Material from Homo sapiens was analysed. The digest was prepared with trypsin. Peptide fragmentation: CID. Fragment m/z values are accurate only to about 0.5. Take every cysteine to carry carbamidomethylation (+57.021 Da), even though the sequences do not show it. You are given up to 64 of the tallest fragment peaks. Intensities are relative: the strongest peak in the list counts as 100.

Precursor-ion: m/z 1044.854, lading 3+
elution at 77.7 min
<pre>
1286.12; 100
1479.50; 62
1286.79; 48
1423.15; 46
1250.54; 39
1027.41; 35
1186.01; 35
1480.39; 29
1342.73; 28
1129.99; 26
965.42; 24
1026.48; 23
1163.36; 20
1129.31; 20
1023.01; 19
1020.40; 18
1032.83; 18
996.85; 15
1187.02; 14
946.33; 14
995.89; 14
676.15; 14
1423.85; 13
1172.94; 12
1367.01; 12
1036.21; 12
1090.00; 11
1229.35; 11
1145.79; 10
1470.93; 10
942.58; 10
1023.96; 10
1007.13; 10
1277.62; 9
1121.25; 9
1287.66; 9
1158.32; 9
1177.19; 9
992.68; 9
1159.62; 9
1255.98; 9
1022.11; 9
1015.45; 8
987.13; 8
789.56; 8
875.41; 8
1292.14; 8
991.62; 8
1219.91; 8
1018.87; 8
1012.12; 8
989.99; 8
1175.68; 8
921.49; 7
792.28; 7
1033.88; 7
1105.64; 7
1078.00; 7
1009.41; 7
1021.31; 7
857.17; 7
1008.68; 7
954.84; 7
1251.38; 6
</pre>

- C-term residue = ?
  R = arginine.

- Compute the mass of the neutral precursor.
  A neutral mass of 3131.540 Da follows from (m/z − 1.00728) × 3.

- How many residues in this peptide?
  Its length is 27 residues.

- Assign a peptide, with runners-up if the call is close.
  FDDAIAELDTLSEESYKDSTLIM[Oxidation]QLLR [confident, 99%]

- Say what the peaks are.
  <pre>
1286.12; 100 [y22++]
1479.50; 62 [b26++]
1286.79; 48 [none]
1423.15; 46 [b25++]
1250.54; 39 [y21++]
1027.41; 35 [none]
1186.01; 35 [y20++]
1480.39; 29 [none]
1342.73; 28 [y23++]
1129.99; 26 [y19++]
965.42; 24 [y16++]
1026.48; 23 [none]
1163.36; 20 [none]
1129.31; 20 [none]
1023.01; 19 [none]
1020.40; 18 [none]
1032.83; 18 [none]
996.85; 15 [none]
1187.02; 14 [none]
946.33; 14 [none]
995.89; 14 [none]
676.15; 14 [none]
1423.85; 13 [none]
1172.94; 12 [b21++]
1367.01; 12 [b24++]
1036.21; 12 [none]
1090.00; 11 [none]
1229.35; 11 [b22++]
1145.79; 10 [none]
1470.93; 10 [b26-H2O++]
942.58; 10 [none]
1023.96; 10 [none]
1007.13; 10 [none]
1277.62; 9 [none]
1121.25; 9 [none]
1287.66; 9 [none]
1158.32; 9 [none]
1177.19; 9 [none]
992.68; 9 [none]
1159.62; 9 [none]
1255.98; 9 [none]
1022.11; 9 [none]
1015.45; 8 [none]
987.13; 8 [none]
789.56; 8 [y6]
875.41; 8 [b8]
1292.14; 8 [none]
991.62; 8 [none]
1219.91; 8 [none]
1018.87; 8 [none]
1012.12; 8 [none]
989.99; 8 [none]
1175.68; 8 [none]
921.49; 7 [y15++]
792.28; 7 [none]
1033.88; 7 [none]
1105.64; 7 [none]
1078.00; 7 [none]
1009.41; 7 [none]
1021.31; 7 [none]
857.17; 7 [y14++]
1008.68; 7 [none]
954.84; 7 [none]
1251.38; 6 [none]
</pre>

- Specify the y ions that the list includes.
  y6, y14, y15, y16, y19, y20, y21, y22 and y23.

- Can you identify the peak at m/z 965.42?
  Ion y16++ is the peak at m/z 965.42: the last 16 residues (SEESYKDSTLIMQLLR), charge 2+.

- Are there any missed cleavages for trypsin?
  1, on the C-terminal side of K17.